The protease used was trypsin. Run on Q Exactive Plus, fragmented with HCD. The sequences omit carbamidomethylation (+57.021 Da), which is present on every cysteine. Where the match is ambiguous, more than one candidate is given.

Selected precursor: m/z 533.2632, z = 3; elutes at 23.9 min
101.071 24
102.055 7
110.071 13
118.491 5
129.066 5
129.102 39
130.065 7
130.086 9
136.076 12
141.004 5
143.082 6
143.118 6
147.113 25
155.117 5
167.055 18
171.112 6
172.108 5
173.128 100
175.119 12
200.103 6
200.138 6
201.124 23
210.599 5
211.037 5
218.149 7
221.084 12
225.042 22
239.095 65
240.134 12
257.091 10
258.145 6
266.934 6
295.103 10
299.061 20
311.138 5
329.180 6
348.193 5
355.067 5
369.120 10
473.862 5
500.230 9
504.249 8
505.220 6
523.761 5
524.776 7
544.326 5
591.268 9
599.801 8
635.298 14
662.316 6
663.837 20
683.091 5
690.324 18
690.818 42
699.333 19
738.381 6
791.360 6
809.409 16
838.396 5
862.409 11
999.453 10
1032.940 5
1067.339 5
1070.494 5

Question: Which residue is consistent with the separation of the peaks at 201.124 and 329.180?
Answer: The separation is 128.056, consistent with glutamine (Q) at residue mass 128.059.

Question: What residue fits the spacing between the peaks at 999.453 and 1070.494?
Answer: Observed 71.041, residue mass 71.037, matched to alanine (A).

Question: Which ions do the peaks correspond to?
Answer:
y1 +K: 147.113
y2 +A: 218.149
y7: 662.316
y8 +E: 791.360
y9 +A: 862.409
y10 +H: 999.453
y10^2: 500.230
y11 +A: 1070.494
y13^2 +AQ: 635.298
y14^2 +Q: 699.333
b2 +TV: 201.124
b3 +Q: 329.180
b12^2: 591.268
b14^2 +QA: 690.818
y1-H2O: 129.102
y1-NH3: 130.086
y2-H2O: 200.138
y14-H2O^2: 690.324
a2: 173.128
int AA: 143.082
int QA-CO: 172.108
int QA: 200.103
imm(Q): 101.071
imm(E): 102.055
imm(H): 110.071

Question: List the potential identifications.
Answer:
  TVQAQAHAEGMGQAAK, 0.99

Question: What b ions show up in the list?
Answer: b2, b3, b12 and b14.

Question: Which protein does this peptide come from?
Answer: Uncharacterized protein (Mp_6g03030, A0AAF6BMZ2), residues 23 to 38.

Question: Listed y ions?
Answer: y1, y2, y7, y8, y9, y10, y11, y13 and y14.